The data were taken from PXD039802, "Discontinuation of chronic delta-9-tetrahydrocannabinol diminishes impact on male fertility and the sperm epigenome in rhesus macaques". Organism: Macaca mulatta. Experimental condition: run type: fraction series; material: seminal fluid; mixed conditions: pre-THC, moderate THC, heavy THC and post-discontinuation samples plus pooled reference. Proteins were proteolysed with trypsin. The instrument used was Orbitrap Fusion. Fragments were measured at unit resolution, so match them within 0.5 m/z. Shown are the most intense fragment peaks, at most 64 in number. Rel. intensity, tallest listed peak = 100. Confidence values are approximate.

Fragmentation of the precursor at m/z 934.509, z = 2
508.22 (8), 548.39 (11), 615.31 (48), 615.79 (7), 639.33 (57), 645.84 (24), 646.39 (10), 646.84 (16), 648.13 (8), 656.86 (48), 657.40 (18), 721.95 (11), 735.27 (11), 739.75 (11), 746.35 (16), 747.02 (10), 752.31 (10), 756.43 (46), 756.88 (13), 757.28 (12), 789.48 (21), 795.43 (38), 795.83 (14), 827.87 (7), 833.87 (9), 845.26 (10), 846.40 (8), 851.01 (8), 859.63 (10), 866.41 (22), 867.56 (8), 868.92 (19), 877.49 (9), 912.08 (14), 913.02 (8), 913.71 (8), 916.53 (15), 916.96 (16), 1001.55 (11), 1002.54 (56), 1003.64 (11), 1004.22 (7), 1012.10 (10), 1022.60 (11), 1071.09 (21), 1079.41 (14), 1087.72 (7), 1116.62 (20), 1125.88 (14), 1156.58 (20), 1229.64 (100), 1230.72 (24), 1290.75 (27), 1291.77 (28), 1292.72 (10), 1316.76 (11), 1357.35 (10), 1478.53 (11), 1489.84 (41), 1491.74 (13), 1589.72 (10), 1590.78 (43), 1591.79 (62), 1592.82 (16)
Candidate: (+304.21)-TAALQNVNISGSFEL (very likely)
Calculated monoisotopic mass: 1867.0012 Da
Share of listed intensity explained: 29%
Bond coverage: 6 of 14
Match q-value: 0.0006
Order not fixed by the main ion series: T1-A3, L4-Q5, N6-V7, G11-L15
Fragment assignments: y6 (639.33) | y7 (752.31) | y8 (866.41) | y10 (1079.41) | b3 (548.39) | b5 (789.48) | b7 (1002.54) | b8 (1116.62) | b9 (1229.64) | b10 (1316.76) | y8 iso1 (867.56) | b7 iso1 (1003.64) | b9 iso1 (1230.72)